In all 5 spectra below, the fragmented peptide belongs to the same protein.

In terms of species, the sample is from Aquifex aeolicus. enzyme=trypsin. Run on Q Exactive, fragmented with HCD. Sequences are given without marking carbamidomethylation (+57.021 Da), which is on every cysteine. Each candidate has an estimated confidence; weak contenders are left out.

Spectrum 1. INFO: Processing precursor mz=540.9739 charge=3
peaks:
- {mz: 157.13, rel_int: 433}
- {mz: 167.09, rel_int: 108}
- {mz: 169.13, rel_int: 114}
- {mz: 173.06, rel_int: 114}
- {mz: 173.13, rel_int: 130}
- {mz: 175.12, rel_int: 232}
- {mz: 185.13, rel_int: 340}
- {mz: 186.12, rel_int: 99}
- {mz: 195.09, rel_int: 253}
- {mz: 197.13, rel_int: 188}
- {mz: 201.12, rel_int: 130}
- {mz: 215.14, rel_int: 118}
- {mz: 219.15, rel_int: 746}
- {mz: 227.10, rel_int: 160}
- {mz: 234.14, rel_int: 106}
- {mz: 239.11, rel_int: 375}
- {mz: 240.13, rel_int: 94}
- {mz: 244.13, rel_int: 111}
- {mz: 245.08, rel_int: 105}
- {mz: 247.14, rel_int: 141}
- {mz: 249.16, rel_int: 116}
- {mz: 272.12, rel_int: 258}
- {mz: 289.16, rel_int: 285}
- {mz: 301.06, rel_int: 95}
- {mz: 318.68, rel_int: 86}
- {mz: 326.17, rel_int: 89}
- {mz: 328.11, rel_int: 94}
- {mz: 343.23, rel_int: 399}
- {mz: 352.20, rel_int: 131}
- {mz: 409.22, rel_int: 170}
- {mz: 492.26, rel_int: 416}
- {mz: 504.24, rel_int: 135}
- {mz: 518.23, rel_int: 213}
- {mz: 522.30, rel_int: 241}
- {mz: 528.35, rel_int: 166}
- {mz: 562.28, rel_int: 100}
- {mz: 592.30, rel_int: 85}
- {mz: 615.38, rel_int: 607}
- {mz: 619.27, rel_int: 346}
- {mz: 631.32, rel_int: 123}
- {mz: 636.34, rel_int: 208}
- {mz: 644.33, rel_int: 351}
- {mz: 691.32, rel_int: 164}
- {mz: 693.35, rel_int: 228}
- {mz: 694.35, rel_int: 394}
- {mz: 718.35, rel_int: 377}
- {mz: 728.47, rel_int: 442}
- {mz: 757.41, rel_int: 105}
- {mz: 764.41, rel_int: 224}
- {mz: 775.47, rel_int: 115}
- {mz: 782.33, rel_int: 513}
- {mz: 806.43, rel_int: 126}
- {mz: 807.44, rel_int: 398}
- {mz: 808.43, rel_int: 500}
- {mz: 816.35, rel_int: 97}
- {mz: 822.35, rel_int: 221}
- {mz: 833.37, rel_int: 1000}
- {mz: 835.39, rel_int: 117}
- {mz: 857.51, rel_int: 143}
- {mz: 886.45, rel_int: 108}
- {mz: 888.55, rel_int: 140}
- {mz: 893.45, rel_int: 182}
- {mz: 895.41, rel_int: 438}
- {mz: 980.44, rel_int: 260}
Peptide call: THLGINQELSGKPVK
Estimated probability: 99%
Annotation:
239.11	b2
318.68	b6++
343.23	y3
352.20	b3
409.22	b4
522.30	b5
528.35	y5
615.38	y6
636.34	b6
728.47	y7
764.41	b7
857.51	y8
893.45	b8

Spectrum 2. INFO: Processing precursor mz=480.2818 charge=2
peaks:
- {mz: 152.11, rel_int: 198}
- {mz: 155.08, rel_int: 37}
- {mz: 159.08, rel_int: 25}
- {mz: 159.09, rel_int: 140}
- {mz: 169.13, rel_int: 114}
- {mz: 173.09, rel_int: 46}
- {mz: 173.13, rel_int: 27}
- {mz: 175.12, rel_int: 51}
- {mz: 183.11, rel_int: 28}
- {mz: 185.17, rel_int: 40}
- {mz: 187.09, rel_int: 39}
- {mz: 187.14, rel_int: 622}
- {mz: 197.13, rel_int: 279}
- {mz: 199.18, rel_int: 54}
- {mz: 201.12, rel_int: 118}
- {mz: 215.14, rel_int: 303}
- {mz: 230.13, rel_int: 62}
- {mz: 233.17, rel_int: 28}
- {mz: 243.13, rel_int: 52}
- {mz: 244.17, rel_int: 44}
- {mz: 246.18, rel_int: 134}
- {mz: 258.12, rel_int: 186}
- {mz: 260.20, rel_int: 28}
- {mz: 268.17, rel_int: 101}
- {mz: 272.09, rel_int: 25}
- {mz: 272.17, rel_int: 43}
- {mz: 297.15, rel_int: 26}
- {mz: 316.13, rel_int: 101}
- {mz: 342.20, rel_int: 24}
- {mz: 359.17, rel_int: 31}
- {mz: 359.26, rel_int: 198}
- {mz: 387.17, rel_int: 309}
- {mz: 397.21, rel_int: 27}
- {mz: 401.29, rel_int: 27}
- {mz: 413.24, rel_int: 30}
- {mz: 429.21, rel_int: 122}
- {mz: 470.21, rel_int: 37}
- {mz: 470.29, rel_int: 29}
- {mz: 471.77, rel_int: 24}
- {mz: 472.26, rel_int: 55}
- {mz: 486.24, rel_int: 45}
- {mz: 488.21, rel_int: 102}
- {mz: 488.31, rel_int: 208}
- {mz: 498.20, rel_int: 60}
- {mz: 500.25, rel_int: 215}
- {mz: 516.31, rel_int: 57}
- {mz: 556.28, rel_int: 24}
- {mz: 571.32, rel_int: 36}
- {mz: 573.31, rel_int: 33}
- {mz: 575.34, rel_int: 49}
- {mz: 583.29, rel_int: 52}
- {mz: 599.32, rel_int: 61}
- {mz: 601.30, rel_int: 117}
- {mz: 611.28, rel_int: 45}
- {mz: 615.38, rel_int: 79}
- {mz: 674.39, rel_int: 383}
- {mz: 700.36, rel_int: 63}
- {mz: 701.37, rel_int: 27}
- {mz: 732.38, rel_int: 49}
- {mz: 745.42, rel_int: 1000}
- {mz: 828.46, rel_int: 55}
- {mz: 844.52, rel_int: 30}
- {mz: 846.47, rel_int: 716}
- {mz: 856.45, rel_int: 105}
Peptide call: LTAWELVK
Estimated probability: 99%
Annotation:
155.08	TA-H2O internal
159.09	immonium W
173.09	TA internal
187.14	a2
197.13	b2-H2O
215.14	b2
230.13	AW-CO internal
243.13	EL internal
246.18	y2
258.12	AW internal
268.17	b3-H2O
316.13	WE internal
359.17	TAW internal
359.26	y3
387.17	AWE internal
429.21	WEL internal
470.29	y4-H2O
471.77	precursor-NH3++
472.26	b4
488.21	TAWE internal
488.31	y4
500.25	AWEL internal
573.31	a5
583.29	b5-H2O
601.30	b5
674.39	y5
745.42	y6
828.46	y7-H2O
846.47	y7

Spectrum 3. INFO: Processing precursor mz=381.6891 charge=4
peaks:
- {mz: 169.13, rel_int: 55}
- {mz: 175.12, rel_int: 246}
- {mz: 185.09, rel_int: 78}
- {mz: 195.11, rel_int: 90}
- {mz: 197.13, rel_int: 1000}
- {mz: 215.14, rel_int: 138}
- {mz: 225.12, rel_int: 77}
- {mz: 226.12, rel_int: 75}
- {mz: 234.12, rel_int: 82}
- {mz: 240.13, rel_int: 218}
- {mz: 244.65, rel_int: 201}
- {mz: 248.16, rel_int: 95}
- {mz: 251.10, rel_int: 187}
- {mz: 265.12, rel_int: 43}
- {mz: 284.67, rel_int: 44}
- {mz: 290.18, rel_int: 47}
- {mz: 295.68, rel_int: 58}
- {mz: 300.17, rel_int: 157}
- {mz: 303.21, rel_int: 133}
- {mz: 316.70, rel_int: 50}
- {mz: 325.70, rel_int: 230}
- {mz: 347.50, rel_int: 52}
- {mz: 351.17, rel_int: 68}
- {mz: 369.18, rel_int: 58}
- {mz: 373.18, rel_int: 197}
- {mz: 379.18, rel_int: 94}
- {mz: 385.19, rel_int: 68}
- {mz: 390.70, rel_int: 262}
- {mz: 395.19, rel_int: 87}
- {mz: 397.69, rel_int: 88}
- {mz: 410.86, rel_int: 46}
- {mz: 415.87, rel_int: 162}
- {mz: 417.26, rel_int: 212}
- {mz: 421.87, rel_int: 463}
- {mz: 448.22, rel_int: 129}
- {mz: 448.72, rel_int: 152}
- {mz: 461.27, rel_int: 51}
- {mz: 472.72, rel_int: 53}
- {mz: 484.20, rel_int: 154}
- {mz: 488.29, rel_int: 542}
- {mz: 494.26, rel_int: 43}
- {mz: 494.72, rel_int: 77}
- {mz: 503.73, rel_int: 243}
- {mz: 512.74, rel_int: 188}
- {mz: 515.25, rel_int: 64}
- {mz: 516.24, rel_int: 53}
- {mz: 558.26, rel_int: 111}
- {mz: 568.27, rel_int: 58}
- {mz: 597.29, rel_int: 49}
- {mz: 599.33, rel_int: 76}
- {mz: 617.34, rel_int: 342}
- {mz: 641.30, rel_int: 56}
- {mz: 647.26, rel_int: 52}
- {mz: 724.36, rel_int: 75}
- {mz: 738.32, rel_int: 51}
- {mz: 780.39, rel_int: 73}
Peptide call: EIEKEDYEANKR
Estimated probability: 99%
Annotation:
175.12	y1
215.14	a2
225.12	b2-H2O
244.65	y4++
300.17	y5-H2O++
303.21	y2
390.70	y6++
417.26	y3
448.22	y7++
488.29	y4
503.73	y8-H2O++
512.74	y8++
568.27	y9-NH3++
599.33	y5-H2O
617.34	y5

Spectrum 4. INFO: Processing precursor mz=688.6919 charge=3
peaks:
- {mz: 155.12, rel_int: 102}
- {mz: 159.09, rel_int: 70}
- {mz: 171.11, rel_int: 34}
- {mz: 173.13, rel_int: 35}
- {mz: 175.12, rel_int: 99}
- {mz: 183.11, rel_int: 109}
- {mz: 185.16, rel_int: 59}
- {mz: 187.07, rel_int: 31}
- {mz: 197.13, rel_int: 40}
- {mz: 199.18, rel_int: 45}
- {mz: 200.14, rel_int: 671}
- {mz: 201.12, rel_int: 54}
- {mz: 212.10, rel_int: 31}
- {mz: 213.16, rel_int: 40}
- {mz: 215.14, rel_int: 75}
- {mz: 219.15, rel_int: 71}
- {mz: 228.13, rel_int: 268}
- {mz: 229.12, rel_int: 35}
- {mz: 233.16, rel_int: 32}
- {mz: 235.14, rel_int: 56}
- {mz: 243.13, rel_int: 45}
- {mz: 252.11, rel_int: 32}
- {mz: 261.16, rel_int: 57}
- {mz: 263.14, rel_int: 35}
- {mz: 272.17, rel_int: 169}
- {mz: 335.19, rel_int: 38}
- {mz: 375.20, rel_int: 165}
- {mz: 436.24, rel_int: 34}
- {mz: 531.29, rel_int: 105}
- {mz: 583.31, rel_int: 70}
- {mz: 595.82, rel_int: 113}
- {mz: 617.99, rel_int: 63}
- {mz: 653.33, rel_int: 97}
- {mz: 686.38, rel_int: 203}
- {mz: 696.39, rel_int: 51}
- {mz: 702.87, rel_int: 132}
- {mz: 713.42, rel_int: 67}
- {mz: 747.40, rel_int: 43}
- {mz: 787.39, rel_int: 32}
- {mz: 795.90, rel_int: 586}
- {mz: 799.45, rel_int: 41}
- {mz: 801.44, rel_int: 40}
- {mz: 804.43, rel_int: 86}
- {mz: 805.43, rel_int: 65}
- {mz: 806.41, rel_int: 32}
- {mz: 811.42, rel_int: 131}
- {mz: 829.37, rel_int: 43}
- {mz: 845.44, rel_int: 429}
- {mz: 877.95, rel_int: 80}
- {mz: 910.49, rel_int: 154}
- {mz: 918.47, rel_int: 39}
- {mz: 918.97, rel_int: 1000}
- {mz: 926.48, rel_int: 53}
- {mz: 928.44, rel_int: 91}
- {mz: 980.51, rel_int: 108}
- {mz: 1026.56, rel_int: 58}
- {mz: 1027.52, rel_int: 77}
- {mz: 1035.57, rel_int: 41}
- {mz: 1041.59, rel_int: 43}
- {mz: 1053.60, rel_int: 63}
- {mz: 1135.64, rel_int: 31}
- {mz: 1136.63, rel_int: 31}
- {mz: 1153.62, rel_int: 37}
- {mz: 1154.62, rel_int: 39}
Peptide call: NIFVWVDETRPYLQGAR
Estimated probability: 99%
Annotation:
159.09	immonium W
175.12	y1
200.14	a2
228.13	b2
233.16	IF-CO internal
261.16	IF internal
375.20	b3
531.29	y9++
595.82	y10++
653.33	y11++
702.87	y12++
787.39	y13-NH3++
795.90	y13++
804.43	y7
845.44	y14++
918.97	y15++

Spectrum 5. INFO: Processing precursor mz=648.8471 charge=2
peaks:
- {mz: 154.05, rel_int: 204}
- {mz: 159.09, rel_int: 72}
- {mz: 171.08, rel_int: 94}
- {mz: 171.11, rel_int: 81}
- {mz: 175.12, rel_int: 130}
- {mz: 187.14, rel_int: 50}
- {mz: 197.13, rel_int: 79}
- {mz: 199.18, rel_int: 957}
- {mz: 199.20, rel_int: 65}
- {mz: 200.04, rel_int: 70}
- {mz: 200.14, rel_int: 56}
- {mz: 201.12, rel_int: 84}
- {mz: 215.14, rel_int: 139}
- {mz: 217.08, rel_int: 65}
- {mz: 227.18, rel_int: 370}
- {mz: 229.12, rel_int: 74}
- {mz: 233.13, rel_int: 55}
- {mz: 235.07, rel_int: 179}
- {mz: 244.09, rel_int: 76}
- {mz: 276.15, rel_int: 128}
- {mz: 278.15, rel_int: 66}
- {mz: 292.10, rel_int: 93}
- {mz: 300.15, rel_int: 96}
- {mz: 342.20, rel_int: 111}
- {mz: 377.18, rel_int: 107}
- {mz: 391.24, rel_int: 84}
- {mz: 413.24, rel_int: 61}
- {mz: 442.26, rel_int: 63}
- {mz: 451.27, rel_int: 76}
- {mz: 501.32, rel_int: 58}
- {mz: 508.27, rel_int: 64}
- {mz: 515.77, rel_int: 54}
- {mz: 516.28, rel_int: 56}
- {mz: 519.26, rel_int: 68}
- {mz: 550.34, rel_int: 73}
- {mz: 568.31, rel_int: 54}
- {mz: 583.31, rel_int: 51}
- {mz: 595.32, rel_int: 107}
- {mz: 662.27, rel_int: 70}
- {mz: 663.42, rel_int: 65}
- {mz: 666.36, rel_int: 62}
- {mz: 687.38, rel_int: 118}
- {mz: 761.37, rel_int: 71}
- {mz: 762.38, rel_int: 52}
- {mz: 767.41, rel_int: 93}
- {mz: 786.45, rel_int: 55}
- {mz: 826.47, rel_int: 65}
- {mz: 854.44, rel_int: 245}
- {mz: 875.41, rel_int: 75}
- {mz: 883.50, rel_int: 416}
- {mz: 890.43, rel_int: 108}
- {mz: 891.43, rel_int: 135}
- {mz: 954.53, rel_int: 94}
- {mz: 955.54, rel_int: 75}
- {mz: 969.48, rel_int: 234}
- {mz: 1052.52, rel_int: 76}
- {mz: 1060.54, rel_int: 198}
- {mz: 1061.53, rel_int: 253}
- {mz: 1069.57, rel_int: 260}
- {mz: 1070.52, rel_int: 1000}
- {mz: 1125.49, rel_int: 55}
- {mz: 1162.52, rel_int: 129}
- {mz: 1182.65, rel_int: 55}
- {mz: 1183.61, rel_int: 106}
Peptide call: IITDSTAGFLMK
Estimated probability: 99%
Annotation:
187.14	IT-CO internal
197.13	IT-H2O internal
199.18	a2
215.14	IT internal
217.08	TD internal
227.18	b2
278.15	y2
377.18	TAGF internal
391.24	y3
595.32	y5
666.36	y6
767.41	y7
854.44	y8
969.48	y9
1052.52	y10-H2O
1070.52	y10
1183.61	y11

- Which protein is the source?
  Methylthioribose-1-phosphate isomerase (mtnA, O67879).

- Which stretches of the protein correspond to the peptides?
  THLGINQELSGKPVK (5-19), EIEKEDYEANKR (240-251), NIFVWVDETRPYLQGAR (296-312), LTAWELVK (313-320), IITDSTAGFLMK (327-338).

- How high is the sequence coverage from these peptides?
  Out of 456 residues, 64; that is 14%.